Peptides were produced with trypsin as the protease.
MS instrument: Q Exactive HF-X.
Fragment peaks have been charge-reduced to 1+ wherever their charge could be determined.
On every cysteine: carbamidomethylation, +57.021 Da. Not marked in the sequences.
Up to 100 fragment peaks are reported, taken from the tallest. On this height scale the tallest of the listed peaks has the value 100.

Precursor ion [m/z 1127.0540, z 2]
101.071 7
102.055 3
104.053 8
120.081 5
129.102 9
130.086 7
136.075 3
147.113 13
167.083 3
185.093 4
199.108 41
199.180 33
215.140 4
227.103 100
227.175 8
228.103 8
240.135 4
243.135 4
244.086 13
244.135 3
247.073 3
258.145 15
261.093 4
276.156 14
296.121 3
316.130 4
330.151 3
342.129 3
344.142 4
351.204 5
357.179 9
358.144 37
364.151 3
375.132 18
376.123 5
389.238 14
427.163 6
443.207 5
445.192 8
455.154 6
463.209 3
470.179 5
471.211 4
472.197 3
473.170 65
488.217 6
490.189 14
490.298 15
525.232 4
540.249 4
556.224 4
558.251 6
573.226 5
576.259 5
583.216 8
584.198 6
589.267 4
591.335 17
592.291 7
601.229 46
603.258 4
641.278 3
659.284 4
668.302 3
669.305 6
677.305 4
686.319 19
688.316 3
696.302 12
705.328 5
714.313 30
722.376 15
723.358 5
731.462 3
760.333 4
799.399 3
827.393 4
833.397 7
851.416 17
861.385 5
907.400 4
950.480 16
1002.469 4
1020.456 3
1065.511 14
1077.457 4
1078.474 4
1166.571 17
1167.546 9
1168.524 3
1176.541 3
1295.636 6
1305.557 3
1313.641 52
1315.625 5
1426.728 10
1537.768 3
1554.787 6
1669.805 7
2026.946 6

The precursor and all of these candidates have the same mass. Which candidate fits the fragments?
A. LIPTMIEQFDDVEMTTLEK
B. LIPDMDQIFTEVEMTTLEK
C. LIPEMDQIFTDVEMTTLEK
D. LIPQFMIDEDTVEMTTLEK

C - LIPEMDQIFTDVEMTTLEK. Matched b and y ions stand at 10 for A, 9 for B, 16 for C and 10 for D.

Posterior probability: 99%
Peak labels:
101.071	imm(Q)
102.055	imm(E)
104.053	imm(M)
120.081	imm(F)
129.102	y1-H2O
130.086	y1-NH3
147.113	y1
199.180	a2
227.175	b2
258.145	y2-H2O
276.156	y2
357.179	internal DQI
358.144	internal PEM
364.151	internal FTD
375.132	internal MDQ
389.238	y3
445.192	internal TDVE
473.170	internal PEMD
488.217	internal MDQI
591.335	y5
601.229	internal PEMDQ
714.313	internal PEMDQI
722.376	y6
799.399	a7
827.393	b7
833.397	y7-H2O
851.416	y7
950.480	y8
1065.511	y9
1166.571	y10
1295.636	y11-H2O
1313.641	y11
1426.728	y12
1537.768	y13-NH3
1554.787	y13
1669.805	y14
2026.946	y17